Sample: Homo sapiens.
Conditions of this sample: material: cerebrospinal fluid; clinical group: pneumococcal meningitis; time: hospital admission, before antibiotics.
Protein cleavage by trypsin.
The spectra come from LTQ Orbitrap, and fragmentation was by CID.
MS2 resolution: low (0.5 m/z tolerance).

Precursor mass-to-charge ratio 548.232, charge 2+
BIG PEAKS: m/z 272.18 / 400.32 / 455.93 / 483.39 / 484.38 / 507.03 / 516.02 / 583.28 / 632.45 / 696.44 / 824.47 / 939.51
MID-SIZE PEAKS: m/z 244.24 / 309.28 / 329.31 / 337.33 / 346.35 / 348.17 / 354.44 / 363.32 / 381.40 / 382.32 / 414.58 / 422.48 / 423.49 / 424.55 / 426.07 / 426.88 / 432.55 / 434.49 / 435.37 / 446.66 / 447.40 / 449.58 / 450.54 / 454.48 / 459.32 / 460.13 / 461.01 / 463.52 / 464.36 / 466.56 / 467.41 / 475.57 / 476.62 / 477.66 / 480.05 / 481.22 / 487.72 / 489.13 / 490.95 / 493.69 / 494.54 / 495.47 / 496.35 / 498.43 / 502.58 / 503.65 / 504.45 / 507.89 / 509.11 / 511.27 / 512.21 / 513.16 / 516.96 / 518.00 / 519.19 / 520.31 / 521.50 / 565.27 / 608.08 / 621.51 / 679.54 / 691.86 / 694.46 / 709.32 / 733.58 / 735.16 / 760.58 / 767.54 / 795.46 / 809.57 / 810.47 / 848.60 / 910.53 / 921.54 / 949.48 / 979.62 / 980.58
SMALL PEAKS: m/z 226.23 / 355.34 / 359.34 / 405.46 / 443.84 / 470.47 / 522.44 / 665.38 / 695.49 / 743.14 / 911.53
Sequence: [+57.0215]-VDGALC[+57.0215]M[+15.9949]EK [good, 85%]; or none of these [speculative, 15%]
Monoisotopic mass: 1094.4736 Da; Matched intensity: 33%; Backbone bonds with an ion: 7 of 8; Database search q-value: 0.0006; Protein match: Hemopexin (HPX, P02790)
Ions assigned:
y7 824.47
y5 696.44
y4 583.28
b4 400.32
y8 939.51
b2 272.18
b3 329.31
y3 423.49
b4-18 382.32
y6 767.54
a2 244.24
b8 949.48
y3 iso1 424.55
y4-18 565.27